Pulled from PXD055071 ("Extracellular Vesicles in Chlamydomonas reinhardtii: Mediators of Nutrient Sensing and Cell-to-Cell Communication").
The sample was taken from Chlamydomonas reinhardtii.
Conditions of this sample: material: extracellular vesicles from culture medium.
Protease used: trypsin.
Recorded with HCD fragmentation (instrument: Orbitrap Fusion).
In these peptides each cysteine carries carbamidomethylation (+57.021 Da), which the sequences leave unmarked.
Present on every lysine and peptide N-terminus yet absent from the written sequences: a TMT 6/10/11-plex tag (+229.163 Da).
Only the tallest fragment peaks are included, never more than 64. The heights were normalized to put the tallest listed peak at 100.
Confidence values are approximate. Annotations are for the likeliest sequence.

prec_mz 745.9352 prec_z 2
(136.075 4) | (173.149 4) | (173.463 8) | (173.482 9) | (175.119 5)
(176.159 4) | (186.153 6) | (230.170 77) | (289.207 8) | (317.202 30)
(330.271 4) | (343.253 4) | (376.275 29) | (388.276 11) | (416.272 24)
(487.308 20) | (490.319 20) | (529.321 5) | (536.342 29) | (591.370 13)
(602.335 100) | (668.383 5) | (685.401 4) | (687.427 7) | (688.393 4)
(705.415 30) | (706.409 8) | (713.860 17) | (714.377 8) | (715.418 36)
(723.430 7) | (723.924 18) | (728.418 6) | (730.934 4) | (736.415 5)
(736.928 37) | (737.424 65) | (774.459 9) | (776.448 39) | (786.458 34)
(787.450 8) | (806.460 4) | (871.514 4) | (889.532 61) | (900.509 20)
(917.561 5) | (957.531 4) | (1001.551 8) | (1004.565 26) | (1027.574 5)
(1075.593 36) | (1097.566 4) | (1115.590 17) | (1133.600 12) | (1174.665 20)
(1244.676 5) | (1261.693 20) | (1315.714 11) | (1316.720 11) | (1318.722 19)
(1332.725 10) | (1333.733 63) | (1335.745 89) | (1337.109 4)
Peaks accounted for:
tag ion	230.170
a_1	289.207
b_1	317.202
y_1	376.275
a_2	388.276
b_2	416.272
b_3	487.308
y_2	490.319
y_3	591.370
b_4	602.335
a_5	687.427
y_4-17	688.393
y_4	705.415
b_5	715.418
parent-18^2+	736.928
parent-17^2+	737.424
y_5	776.448
b_6	786.458
y_6-18	871.514
y_6	889.532
b_7	900.509
b_8	1001.551
y_7	1004.565
y_8	1075.593
b_9-18	1097.566
b_9	1115.590
y_9	1174.665
Top candidate: SVADLANTNK
Estimated probability: 99%
Other possibilities: -
Mods: only the fixed ones; Share of listed intensity explained: 64%